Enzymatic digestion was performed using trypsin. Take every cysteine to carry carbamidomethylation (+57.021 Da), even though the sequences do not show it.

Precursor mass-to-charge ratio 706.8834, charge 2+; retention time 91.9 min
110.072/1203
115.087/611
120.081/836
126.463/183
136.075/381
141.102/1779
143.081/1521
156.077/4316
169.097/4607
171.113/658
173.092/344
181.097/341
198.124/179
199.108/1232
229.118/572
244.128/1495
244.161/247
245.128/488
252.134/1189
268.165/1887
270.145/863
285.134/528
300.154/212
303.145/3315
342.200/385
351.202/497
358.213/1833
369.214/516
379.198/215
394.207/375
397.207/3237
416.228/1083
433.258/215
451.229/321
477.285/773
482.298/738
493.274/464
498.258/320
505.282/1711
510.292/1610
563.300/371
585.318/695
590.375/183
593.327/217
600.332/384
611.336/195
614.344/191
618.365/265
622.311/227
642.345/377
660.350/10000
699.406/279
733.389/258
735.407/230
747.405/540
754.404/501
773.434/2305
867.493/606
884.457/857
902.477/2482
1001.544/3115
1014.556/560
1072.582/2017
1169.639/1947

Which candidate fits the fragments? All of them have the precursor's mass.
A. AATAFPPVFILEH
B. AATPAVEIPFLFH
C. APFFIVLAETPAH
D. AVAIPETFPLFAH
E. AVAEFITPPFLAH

Answer: B
Tally of matched b and y ions: 6 for A, 13 for B, 2 for C, 2 for D and 2 for E.

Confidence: 0.99
Peak assignments: 660.350 = y5+ | 169.097 = PA internal | 156.077 = y1+ | 303.145 = y2+ | 397.207 = PAVE internal | 1001.544 = y8+ | 902.477 = y7+ | 773.434 = y6+ | 1072.582 = y9+ | 1169.639 = y10+ | 268.165 = PAV internal | 358.213 = IPF internal | 141.102 = PA-CO internal | 505.282 = PFLF internal | 510.292 = PAVEI internal | 143.081 = b2+ | 244.128 = b3+ | 199.108 = TP internal | 110.072 = H immonium | 252.134 = ATP-H2O internal | 416.228 = y3+ | 270.145 = ATP internal | 120.081 = F immonium | 585.318 = y10++ | 171.113 = AV internal | 115.087 = a2+ | 229.118 = VE internal | 285.134 = y2-H2O+ | 369.214 = TPAV internal | 245.128 = PF internal | 493.274 = b6-H2O+ | 342.200 = VEI internal | 394.207 = b5-H2O+ | 563.300 = y4+ | 173.092 = AT internal | 181.097 = TP-H2O internal | 735.407 = b8-H2O+ | 300.154 = AVE internal